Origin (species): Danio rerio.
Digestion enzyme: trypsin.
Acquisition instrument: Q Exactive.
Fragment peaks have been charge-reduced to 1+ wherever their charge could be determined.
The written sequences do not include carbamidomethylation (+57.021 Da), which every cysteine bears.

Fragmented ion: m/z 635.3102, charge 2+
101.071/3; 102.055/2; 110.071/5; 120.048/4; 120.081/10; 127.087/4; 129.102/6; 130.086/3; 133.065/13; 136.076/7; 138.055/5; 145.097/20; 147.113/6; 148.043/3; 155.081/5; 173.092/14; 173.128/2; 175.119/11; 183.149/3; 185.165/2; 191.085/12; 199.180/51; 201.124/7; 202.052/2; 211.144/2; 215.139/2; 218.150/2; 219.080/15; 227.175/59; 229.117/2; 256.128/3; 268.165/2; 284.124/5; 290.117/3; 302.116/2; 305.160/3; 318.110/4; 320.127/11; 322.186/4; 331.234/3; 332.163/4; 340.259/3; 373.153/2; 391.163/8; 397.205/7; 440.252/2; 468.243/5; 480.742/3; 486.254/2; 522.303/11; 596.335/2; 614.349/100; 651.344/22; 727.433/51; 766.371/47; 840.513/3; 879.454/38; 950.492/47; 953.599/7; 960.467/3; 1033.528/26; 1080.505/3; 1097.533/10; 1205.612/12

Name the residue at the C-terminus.
That is arginine (R).

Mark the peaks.
102.055 is E immonium, 120.081 is F immonium, 145.097 is a2, 155.081 is b2-H2O, 173.092 is b2, 175.119 is y1, 256.128 is b3-CH4SO, 290.117 is AM[+15.9949]A internal, 302.116 is b3-H2O, 305.160 is y2-NH3, 320.127 is b3, 322.186 is y2, 332.163 is M[+15.9949]AL internal, 373.153 is b4-H2O, 391.163 is b4, 440.252 is b5-CH4SO, 522.303 is y4, 651.344 is y5, 766.371 is y6, 879.454 is y7, 950.492 is y8, 1033.528 is y9-CH4SO, 1080.505 is y9-NH3, 1097.533 is y9

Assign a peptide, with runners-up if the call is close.
TAM[+15.9949]ALDESLFR [high, 99%]

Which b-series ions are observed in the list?
b2, b3 and b4.

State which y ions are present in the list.
y1, y2, y4, y5, y6, y7, y8 and y9.

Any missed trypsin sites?
No site was missed.